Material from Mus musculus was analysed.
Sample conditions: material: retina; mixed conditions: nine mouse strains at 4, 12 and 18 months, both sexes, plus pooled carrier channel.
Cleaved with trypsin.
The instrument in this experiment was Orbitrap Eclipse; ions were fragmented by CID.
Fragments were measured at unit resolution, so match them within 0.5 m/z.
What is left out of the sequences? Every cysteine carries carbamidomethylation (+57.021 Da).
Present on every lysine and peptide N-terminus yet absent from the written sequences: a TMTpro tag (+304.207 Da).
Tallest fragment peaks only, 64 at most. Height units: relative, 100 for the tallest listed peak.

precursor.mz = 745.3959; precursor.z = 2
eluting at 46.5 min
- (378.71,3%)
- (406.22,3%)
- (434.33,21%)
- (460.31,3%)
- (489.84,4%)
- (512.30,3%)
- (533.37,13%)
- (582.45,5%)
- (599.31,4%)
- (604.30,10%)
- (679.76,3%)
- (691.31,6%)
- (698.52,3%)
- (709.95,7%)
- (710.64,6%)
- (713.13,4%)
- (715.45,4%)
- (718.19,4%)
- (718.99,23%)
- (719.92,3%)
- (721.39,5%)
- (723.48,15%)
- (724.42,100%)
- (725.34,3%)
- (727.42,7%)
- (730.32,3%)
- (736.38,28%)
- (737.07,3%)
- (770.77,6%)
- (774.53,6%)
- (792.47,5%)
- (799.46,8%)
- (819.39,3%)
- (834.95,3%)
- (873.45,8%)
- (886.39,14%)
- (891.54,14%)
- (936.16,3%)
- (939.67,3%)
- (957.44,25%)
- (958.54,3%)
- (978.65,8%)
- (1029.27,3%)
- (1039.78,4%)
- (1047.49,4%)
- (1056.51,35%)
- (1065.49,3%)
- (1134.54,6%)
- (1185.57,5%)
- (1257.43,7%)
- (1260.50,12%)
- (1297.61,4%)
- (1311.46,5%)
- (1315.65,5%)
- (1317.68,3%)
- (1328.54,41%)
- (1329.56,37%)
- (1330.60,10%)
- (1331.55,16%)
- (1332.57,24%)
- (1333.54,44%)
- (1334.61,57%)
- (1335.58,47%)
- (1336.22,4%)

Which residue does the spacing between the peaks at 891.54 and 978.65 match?
The residue mass of serine (S) is 87.03, which matches the gap of 87.11.

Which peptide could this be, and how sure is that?
EVASTVSSSYR
Probability: 99%

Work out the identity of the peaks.
- 512.30: y(4)
- 599.31: y(5)
- 698.52: y(6)
- 799.46: y(7)
- 886.39: y(8)
- 957.44: y(9)
- 1056.51: y(10)
- 434.33: b(1)
- 533.37: b(2)
- 604.30: b(3)
- 691.31: b(4)
- 792.47: b(5)
- 891.54: b(6)
- 978.65: b(7)
- 1065.49: b(8)
- 1315.65: b(10)
- 774.53: b(5)-H2O
- 873.45: b(6)-H2O
- 1047.49: b(8)-H2O
- 1134.54: b(9)-H2O
- 1297.61: b(10)-H2O
- 406.22: a(1)
- 736.38: parent-H2O^2+
- 958.54: y(9) 13C

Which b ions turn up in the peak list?
b1, b2, b3, b4, b5, b6, b7, b8 and b10.

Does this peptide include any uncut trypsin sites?
Zero.

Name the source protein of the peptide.
Microtubule-associated protein 6 (Map6, Q7TSJ2), residues 421 to 431.